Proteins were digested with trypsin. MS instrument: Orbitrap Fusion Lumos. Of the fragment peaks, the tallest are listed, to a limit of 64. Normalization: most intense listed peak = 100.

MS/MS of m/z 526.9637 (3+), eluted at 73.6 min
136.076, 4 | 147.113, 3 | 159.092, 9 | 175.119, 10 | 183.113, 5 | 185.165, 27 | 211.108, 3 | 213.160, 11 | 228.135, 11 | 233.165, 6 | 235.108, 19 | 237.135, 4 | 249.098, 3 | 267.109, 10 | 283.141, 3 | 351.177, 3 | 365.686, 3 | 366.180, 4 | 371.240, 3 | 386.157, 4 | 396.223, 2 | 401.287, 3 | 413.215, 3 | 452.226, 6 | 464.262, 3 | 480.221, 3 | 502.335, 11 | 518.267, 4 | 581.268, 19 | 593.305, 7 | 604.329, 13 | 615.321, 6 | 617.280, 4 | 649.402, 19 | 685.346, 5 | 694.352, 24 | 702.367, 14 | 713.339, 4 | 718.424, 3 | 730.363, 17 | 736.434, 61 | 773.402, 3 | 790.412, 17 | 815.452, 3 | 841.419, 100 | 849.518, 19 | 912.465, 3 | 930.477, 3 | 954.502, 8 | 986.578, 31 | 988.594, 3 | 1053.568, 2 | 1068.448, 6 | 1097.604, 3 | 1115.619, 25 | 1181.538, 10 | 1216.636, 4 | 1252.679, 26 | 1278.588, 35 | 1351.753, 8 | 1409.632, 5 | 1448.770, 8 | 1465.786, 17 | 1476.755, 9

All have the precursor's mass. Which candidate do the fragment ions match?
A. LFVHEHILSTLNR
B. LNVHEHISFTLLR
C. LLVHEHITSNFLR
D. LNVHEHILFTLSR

Option B. Matched ions (b and y): 2 for A, 17 for B, 2 for C and 13 for D.

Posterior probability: 99%
Peaks accounted for:
y1: 175.12
b2-NH3: 211.11
b2: 228.14
int(SF): 235.11
int(VH): 237.14
int(HE-H2O): 249.10
int(HE): 267.11
int(NVH): 351.18
b6++: 365.69
int(VHE): 366.18
y3: 401.29
b4: 464.26
int(NVHE): 480.22
y4: 502.34
b5: 593.31
y5: 649.40
a6: 702.37
b6-NH3: 713.34
y6-H2O: 718.42
b6: 730.36
y6: 736.43
y7: 849.52
b8-H2O: 912.47
b8: 930.48
y8: 986.58
y9-H2O: 1097.60
y9: 1115.62
y10: 1252.68
y11: 1351.75
y12-NH3: 1448.77
y12: 1465.79